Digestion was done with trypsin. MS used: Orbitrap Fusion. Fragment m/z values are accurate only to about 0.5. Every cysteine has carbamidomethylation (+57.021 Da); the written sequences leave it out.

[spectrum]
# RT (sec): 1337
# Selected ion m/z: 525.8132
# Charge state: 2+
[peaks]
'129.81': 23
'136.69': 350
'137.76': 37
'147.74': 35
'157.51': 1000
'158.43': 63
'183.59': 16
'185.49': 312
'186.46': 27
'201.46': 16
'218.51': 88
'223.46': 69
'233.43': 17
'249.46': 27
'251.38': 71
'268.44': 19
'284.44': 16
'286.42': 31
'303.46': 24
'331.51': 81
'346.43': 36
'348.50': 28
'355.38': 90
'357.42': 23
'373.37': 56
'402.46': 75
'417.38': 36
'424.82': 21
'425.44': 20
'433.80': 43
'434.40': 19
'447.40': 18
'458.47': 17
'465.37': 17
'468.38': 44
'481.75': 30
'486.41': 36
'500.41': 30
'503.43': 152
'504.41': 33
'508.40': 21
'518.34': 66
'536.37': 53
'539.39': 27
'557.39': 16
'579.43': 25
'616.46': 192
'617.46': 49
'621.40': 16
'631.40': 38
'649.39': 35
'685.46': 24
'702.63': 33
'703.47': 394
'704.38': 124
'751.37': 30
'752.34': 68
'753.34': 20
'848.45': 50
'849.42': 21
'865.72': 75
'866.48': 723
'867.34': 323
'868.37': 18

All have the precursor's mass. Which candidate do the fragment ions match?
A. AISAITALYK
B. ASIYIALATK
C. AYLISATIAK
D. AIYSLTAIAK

Which one? D, AIYSLTAIAK. The b and y ions that match come to 4 for A, 2 for B, 5 for C and 11 for D.

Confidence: secure, 99%
Fragment annotation: a2 (157.51); b2 (185.49); y2 (218.51); y3 (331.51); b3 (348.50); y4 (402.46); b4-H2O (417.38); y5-NH3 (486.41); y5 (503.43); y5 M+1 (504.41); y6 (616.46); y6 M+1 (617.46); b6-H2O (631.40); b6 (649.39); y7-H2O (685.46); b7-H2O (702.63); y7 (703.47); y7 M+1 (704.38); y8 (866.48); y8 M+1 (867.34)